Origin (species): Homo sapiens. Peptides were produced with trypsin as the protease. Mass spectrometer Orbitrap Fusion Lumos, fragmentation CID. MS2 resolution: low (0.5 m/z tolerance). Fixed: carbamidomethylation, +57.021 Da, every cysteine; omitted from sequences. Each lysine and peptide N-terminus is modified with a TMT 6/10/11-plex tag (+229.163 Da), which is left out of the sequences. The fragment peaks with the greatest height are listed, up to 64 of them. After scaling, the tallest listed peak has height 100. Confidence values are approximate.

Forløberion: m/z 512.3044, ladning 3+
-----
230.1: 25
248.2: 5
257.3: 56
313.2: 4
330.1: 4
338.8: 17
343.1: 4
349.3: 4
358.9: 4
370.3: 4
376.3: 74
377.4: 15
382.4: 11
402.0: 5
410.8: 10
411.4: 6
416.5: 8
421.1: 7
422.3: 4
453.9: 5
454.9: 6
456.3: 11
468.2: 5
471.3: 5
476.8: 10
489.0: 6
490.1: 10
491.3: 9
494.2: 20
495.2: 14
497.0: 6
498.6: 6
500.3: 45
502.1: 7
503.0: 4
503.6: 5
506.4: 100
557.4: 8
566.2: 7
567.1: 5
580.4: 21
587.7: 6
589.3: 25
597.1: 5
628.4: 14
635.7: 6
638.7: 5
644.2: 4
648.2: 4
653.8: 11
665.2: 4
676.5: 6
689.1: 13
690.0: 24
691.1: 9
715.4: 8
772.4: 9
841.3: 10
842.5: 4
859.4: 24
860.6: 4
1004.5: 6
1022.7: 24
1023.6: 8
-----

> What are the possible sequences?
LITASGSYHK
ID confidence: almost certain, 99%

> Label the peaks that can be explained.
y2^2: 257.3
y3^2: 338.8
b1: 343.1
y1: 376.3
y1 iso1: 377.4
y4^2: 382.4
y5^2: 410.8
b2: 456.3
y7^2: 490.1
p-H2O^3: 506.4
b3: 557.4
b9^2: 580.4
b4: 628.4
b5: 715.4
b6: 772.4
b7: 859.4
b7 iso1: 860.6
b8-H2O: 1004.5
b8: 1022.7
b8 iso1: 1023.6